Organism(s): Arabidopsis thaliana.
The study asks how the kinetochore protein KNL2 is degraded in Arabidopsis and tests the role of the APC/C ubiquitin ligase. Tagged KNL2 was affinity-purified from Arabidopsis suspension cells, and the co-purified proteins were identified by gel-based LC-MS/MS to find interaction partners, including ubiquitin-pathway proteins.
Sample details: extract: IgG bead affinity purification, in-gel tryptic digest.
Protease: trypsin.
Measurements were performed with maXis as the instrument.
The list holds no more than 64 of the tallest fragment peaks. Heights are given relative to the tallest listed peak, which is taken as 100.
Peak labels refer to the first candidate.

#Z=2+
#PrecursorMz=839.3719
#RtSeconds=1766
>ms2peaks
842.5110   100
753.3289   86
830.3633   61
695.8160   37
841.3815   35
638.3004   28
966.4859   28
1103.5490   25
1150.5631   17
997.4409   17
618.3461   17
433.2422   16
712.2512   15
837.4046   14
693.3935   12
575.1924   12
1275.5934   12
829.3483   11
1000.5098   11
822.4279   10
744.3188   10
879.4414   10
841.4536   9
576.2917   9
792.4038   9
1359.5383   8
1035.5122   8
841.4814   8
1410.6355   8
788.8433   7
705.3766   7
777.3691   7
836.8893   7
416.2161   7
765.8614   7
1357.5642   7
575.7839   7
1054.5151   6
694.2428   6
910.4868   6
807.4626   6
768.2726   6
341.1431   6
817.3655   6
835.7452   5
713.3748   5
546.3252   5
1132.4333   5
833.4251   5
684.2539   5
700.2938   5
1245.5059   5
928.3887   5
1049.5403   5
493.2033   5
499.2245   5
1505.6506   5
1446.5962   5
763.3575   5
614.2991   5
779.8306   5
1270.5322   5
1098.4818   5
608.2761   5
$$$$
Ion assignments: 433.2422 (y4) | 546.3252 (y5) | 693.3935 (y6) | 822.4279 (y7) | 966.4859 (y9) | 1103.5490 (y10) | 1275.5934 (y12) | 638.3004 (y12++) | 695.8160 (y13++) | 1505.6506 (y14) | 753.3289 (y14++) | 788.8433 (y15++) | 575.1924 (b6) | 712.2512 (b7) | 1132.4333 (b11) | 1245.5059 (b12) | 1359.5383 (b13) | 416.2161 (y4-NH3) | 744.3188 (y14-H2O++) | 779.8306 (y15-H2O++) | 694.2428 (b7-H2O) | 684.2539 (a7) | 830.3633 (prec-H2O++)
ID: TAN[Deamidated]DGDHGSEFLNTAK
Assignment confidence: very high, 99%
Lower-ranked matches: -
PTMs: deamidation on N3
Molecular formula: C69H104N20O29
Cleavages seen: 11 of 15
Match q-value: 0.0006
Residues whose order the peaks leave open: G5-D6, G8-S9, T14-K16